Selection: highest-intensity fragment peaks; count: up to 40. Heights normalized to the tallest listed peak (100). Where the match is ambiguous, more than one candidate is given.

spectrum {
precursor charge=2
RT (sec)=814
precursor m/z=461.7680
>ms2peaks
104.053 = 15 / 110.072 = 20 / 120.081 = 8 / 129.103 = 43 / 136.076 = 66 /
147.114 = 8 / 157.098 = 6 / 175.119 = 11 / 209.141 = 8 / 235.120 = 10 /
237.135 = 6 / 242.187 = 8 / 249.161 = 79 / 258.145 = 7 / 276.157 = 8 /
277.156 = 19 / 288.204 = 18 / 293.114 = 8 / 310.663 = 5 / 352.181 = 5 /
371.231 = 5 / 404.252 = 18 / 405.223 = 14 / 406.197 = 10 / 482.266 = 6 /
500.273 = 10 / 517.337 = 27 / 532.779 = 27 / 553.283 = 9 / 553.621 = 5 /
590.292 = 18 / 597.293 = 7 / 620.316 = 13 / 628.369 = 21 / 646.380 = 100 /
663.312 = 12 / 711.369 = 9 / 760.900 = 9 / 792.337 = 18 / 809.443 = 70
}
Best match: LYELKEK - 99%
PTMs: none
Elemental formula: C43H71N9O13
Precursor mass error: +4.7 ppm
Cleavages seen: 6 of 6
Assignments: 646.380 y5; 249.161 a2; 809.443 y6; 136.076 imm(Y); 129.103 y1-H2O; 517.337 y4; 628.369 y5-H2O; 277.156 b2; 404.252 y3; 405.223 y6++; 406.197 b3; 500.273 int. ELKE; 276.157 y2; 242.187 int. LK; 293.114 int. YE; 147.114 y1; 258.145 y2-H2O; 371.231 int. ELK

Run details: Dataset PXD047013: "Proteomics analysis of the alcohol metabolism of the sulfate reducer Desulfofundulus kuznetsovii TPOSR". The analysed material came from Desulfofundulus sp. TPOSR. Enzyme: trypsin. Setup: Orbitrap Exploris 480, HCD.